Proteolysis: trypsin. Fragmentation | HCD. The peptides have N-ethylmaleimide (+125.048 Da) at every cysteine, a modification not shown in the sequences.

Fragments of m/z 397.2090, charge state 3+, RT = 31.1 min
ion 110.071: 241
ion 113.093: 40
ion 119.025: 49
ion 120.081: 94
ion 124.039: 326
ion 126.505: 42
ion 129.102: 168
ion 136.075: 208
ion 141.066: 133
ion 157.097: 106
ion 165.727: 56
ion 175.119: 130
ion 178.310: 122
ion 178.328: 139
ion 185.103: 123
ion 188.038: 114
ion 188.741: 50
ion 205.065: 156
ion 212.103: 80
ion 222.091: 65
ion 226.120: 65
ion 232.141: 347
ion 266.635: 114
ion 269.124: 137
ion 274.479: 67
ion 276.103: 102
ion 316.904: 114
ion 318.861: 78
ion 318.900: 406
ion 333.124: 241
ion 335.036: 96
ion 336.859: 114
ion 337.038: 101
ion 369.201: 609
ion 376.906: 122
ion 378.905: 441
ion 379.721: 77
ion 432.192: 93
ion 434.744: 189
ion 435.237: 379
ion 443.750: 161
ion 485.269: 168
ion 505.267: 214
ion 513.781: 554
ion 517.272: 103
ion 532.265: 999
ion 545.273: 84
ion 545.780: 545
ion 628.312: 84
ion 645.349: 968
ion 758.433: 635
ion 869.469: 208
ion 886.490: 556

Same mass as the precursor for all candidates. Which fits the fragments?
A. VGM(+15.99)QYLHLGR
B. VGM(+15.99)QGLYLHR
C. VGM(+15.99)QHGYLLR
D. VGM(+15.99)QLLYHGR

D

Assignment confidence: 99%
Fragment ions:
110.071: H immonium
129.102: a2+
136.075: Y immonium
157.097: b2+
175.119: y1+
185.103: y3++
205.065: int. GM(+15.99)
232.141: y2+
266.635: y4++
276.103: int. M(+15.99)Q
333.124: int. GM(+15.99)Q
369.201: y3+
379.721: y6++
432.192: b4+
435.237: y7-NH3++
443.750: y7++
485.269: y8-CH4SO++
513.781: y9-CH4SO++
517.272: y8++
532.265: y4+
545.273: b5+
545.780: y9++
645.349: y5+
758.433: y6+
869.469: y7-NH3+
886.490: y7+